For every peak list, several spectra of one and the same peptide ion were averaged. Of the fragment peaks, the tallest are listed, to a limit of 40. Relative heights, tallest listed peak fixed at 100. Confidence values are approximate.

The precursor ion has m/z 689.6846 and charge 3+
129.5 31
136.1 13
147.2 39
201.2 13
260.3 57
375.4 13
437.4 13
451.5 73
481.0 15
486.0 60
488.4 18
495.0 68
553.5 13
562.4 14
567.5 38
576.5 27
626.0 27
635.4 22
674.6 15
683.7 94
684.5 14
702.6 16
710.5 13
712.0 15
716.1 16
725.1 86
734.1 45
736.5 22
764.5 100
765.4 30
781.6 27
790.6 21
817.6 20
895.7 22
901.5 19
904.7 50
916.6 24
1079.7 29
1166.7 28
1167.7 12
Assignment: RETTFEHSYVDTLLDIK
Confidence: secure, 99%
Other contenders: -
Modified residues: none; Monoisotopic mass: 2066.0320 Da; Explained intensity: 80%; Residues the ladder does not order: R1-F5
Explained peaks:
ion	m/z
imm Y	136.1
y1	147.2
y2	260.3
y3	375.4
b7(2+)	451.5
b8-H2O(2+)	486.0
y4 or b4	488.4
b8(2+)	495.0
b9-H2O(2+)	567.5
b9(2+)	576.5
b10(2+)	626.0
b5	635.4
b11-H2O(2+)	674.6
y6	702.6
b12-H2O(2+)	725.1
b12(2+)	734.1
a6	736.5
b6	764.5
b6 iso1	765.4
b13-H2O(2+) or y13-H2O(2+)	781.6
y13(2+) or b13(2+)	790.6
y7	817.6
b15-H2O(2+)	895.7
b7	901.5
b15(2+)	904.7
y8	916.6
y9	1079.7
y10	1166.7
y10 iso1	1167.7

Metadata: Source organism: Zea mays. Fragmentation = HCD. Fragments were measured at unit resolution, so match them within 0.5 m/z.